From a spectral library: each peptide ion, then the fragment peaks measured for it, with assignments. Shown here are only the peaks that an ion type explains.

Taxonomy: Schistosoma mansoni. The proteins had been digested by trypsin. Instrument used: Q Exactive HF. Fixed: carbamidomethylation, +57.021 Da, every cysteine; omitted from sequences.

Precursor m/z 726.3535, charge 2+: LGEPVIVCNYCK
102.055	207	immonium E
129.102	171	y1-H2O
130.086	64	y1-NH3
143.118	65	a2
147.112	108	y1
169.133	597	int(PV-CO)
171.113	257	b2
197.128	537	int(PV)
227.102	139	int(EP)
275.080	64	int(CN)
284.124	101	int(GEP)
307.143	241	y2
310.212	223	int(PVI)
438.144	60	int(CNY)
470.205	113	y3
584.252	94	y4
744.278	495	y5
843.344	963	y6
956.432	999	y7
1055.504	175	y8
1152.553	579	y9
Posterior probability: 0.99

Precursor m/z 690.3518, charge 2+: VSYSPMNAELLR
136.075	394	immonium Y
159.112	51	a2
175.119	88	y1
185.092	52	int(SP)
187.107	64	b2
201.105	31	int(PM-CO)
223.107	77	int(SY-CO)
229.101	11	int(PM)
251.102	75	int(SY)
320.125	31	int(SYS-H2O)
332.161	59	b3-H2O
338.134	12	int(SYS)
401.287	55	y3
472.256	13	y8++
601.365	92	y5
715.409	221	y6
846.446	164	y7
926.475	26	y8-NH3
943.500	999	y8
1030.534	367	y9
1193.595	164	y10
1280.625	64	y11
Posterior probability: 0.99

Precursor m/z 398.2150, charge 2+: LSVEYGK
72.081	63	immonium V
84.045	223	immonium E-H2O
84.081	294	immonium K-NH3
86.097	999	immonium L/I
102.055	281	immonium E
129.102	361	y1-H2O
130.086	306	y1-NH3
136.075	66	immonium Y
147.113	417	y1
183.113	17	b2-H2O
187.108	18	y2-NH3
201.123	42	b2
204.134	39	y2
367.197	72	y3
496.240	35	y4
682.339	18	y6
Posterior probability: 0.99

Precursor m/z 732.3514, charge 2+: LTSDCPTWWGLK
129.102	62	y1-H2O
130.086	60	y1-NH3
133.042	113	immonium C(cam)
143.118	32	int(GL-CO)
147.112	112	y1
159.091	38	immonium W
171.112	29	int(GL)
187.144	279	a2
197.128	140	b2-H2O
215.138	184	b2
276.063	35	int(DC)
284.161	26	b3-H2O
317.218	87	y3
363.094	36	int(SDC)
503.295	266	y4
689.378	198	y5
790.430	83	y6
887.474	999	y7
1047.506	291	y8
1162.535	88	y9
1249.566	397	y10
Posterior probability: 0.99

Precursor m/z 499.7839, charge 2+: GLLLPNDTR
70.065	286	immonium P
74.061	19	immonium T
86.097	967	immonium L/I
143.118	147	a2
171.113	165	b2
175.119	125	y1
276.166	358	y2
284.196	250	b3
301.648	25	y5++
327.130	24	int(PND)
505.236	20	y4
585.266	31	y5-NH3
602.289	999	y5
715.373	123	y6
828.456	126	y7
Posterior probability: 0.99